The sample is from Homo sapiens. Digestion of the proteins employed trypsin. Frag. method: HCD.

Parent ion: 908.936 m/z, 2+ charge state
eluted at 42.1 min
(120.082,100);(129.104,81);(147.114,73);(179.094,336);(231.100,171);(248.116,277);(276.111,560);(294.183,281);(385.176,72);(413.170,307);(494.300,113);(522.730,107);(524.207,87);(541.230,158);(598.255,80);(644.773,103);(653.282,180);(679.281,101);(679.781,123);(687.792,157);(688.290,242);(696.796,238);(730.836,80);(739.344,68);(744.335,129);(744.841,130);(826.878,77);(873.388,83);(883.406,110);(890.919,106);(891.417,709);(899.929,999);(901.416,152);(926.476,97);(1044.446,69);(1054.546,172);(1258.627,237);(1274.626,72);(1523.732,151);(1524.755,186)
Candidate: [+42.0106]-HNHQGFGAGNFNSLFK
Match confidence: 90%
Modifications: acetylation on the N-terminus | Monoisotopic mass: 1815.8441 Da | Intensity explained: 55% | Backbone bonds with an ion: 7 of 15 | Protein match: 4-hydroxyphenylpyruvate dioxygenase (HPD, P32754) | Residues: 354-369 | Precursor neutral mass: 1815.857 Da | Residues the ladder does not order: H1-N2, H3-Q4, G5-F6, G7-A8, G9-N12, S13-L14
Peak labels:
ion	m/z
y1 +K	147.114
y2 +F	294.183
y4 +SL	494.300
y8	926.476
y10 +GA	1054.546
y12 +GF	1258.627
y14 +HQ	1523.732
y1-H2O	129.104
b2-H2O	276.111
b3-H2O	413.170
b4-H2O	541.230
b5-H2O	598.255
b8-H2O	873.388
b10-H2O	1044.446
b10-H2O^2+	522.730
b12-H2O^2+	653.282
b13-H2O^2+	696.796
b15-H2O^2+	826.878
p-H2O^2+	899.929
immonium F	120.082